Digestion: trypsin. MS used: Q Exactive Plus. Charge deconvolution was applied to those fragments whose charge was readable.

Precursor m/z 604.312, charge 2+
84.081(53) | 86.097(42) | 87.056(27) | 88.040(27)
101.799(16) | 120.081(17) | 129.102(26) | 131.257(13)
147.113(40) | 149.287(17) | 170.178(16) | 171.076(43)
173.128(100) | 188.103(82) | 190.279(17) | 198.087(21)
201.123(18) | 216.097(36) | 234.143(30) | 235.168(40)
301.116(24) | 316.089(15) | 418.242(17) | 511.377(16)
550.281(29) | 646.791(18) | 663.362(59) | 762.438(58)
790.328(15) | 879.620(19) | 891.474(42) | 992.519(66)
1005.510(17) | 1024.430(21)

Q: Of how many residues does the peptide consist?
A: Residue count: 11.

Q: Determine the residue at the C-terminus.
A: Lysine (K)

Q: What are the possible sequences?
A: NTTEVIQSTSK
Assignment confidence: very strong

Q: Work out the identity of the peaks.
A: 147.113 (y1 +K) | 234.143 (y2 +S) | 550.281 (y5 +QST) | 663.362 (y6 +I) | 762.438 (y7 +V) | 891.474 (y8 +E) | 992.519 (y9 +T) | 216.097 (b2 +NT) | 129.102 (y1-H2O) | 198.087 (b2-H2O) | 87.056 (a1) | 188.103 (a2) | 84.081 (imm(K-NH3)) | 86.097 (imm(L/I))

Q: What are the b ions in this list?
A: b2.